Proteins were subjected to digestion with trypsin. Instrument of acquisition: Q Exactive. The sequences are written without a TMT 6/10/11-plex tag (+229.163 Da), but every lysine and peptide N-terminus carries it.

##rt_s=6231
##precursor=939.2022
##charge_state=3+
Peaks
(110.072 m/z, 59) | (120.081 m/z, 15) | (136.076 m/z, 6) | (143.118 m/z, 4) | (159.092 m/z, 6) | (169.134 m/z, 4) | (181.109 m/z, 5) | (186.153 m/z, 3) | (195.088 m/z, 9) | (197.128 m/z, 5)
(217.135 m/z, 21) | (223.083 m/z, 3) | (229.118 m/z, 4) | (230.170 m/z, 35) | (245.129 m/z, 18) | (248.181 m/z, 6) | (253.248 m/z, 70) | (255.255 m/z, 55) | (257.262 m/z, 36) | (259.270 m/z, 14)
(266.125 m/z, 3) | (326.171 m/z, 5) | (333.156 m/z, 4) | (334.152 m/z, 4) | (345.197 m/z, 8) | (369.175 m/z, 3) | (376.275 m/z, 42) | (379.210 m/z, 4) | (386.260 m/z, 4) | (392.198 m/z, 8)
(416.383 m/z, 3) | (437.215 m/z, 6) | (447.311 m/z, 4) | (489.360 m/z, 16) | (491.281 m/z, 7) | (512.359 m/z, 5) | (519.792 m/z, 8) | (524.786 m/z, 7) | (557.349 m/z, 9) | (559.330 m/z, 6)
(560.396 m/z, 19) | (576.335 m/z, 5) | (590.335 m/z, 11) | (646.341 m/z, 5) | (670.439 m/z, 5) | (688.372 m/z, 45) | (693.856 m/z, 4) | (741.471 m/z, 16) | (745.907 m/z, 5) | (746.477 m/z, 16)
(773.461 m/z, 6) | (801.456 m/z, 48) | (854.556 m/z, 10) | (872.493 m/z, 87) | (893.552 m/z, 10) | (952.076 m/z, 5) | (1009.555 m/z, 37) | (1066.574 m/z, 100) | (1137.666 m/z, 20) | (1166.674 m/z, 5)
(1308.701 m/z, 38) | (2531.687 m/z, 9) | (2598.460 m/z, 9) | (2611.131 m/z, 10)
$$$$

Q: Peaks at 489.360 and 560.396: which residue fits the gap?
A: Peak-to-peak difference 71.036; matches alanine (A), residue mass 71.037.

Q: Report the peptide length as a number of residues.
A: 21 residues long.

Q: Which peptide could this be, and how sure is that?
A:
1. DLTELAHGIELSGLPFFWALK, 99%

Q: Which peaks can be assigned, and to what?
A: b8 (1066.574) | b6 (872.493) | immonium H (110.072) | b5 (801.456) | b4 (688.372) | y1 (376.275) | b10 (1308.701) | b7 (1009.555) | tag ion (230.170) | int. PF-CO (217.135) | y7 (1137.666) | y3 (560.396) | int. PF (245.129) | y4 (746.477) | y2 (489.360) | immonium F (120.081) | b9^2 (590.335) | y5 (893.552) | int. HG (195.088) | b1 (345.197) | int. PFF (392.198) | b8-H2O^2 (524.786) | a5 (773.461) | b3 (559.330) | immonium W (159.092) | int. HGIE (437.215) | b12-H2O^2 (745.907) | int. FW (334.152) | int. LAHG (379.210) | int. AHG (266.125)

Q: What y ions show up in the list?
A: y1, y2, y3, y4, y5 and y7.

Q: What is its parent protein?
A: Soyasaponin III rhamnosyltransferase (KIW84_015765, A0A9D5H1C9, Pisum sativum), residues 305 to 325.